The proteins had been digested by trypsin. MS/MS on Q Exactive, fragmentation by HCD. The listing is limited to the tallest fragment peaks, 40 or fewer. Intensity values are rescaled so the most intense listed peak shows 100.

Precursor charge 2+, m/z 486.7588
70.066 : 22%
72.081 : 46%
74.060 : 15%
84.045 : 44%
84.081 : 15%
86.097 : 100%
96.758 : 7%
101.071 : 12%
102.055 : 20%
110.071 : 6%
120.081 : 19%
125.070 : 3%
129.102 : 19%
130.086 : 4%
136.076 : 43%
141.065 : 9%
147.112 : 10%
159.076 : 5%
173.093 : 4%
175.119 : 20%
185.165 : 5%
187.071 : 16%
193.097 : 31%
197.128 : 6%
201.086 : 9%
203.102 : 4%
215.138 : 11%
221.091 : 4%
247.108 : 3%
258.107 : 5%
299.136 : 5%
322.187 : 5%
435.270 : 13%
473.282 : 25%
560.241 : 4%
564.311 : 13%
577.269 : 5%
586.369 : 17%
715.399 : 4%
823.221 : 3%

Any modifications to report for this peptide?
Modifications to report: none.

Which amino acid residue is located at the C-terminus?
It is arginine (R).

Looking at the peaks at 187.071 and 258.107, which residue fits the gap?
A gap of 71.036 fits alanine (A), residue mass 71.037.

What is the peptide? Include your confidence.
- ADAELANLR, high, 99%

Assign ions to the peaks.
ion	m/z
E-H2O immonium	84.045
L/I immonium	86.097
E immonium	102.055
a2	159.076
y1	175.119
b2	187.071
b3	258.107
y4	473.282
y5	586.369

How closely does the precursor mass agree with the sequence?
theoretical_mz=486.7591; error=-0.6 ppm.

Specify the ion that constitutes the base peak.
The peak at m/z 86.097 belongs to L/I immonium, i.e. the immonium ion of leucine or isoleucine.

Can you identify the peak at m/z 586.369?
It is y5 at m/z 586.369: the last 5 residues (LANLR), charge 1+.

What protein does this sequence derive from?
Coiled-coil domain-containing protein 62 (TRIADDRAFT_52689, B3RJV3, Trichoplax adhaerens), residues 387 to 395.